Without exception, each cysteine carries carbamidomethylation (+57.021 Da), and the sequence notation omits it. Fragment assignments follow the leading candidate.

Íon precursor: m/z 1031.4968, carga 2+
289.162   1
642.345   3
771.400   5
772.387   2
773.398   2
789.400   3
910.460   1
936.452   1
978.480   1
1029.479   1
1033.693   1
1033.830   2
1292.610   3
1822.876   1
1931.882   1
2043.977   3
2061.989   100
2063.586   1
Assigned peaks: [(289.162, "y3"), (789.400, "y7"), (642.345, "b5"), (1931.882, "y16-17"), (2061.989, "parent")]
Best hit: IQEGK[+86.0368]EPEEFWNSLGGR, 40%
Observed mass: 2060.979 Da

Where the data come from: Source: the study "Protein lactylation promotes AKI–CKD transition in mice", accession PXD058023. Material from Mus musculus was analysed. Recorded for this sample: material: kidney. Proteolysis was carried out with trypsin. Measured on timsTOF Pro. Fragment peaks have been charge-reduced to 1+ wherever their charge could be determined.